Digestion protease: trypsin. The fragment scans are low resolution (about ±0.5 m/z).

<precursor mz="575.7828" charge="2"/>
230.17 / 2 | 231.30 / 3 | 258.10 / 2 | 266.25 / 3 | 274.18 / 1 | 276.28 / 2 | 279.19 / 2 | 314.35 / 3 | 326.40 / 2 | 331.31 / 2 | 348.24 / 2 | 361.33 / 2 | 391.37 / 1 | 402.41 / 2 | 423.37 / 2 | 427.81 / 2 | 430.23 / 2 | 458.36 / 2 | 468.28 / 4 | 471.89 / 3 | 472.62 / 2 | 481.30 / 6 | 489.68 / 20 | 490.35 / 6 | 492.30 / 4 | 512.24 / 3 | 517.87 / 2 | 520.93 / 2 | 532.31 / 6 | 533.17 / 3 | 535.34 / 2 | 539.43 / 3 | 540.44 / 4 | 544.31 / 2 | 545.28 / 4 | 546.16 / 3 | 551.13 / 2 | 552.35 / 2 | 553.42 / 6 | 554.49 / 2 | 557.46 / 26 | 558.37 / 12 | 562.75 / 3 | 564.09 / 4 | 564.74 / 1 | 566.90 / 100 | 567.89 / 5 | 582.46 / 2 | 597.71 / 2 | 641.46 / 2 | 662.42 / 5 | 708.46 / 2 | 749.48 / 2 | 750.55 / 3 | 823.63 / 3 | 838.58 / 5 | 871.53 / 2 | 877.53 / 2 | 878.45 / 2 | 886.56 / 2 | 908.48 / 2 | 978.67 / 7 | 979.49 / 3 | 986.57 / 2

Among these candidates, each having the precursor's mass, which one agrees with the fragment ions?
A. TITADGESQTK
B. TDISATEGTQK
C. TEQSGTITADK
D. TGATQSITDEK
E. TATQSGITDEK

E, namely TATQSGITDEK.

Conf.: very strong
Explained peaks: [(566.90, "parent-H2O^2"), (489.68, "y9^2 or b5"), (978.67, "y9"), (662.42, "y6"), (492.30, "y4"), (979.49, "y9 13C"), (402.41, "b4"), (749.48, "y7")]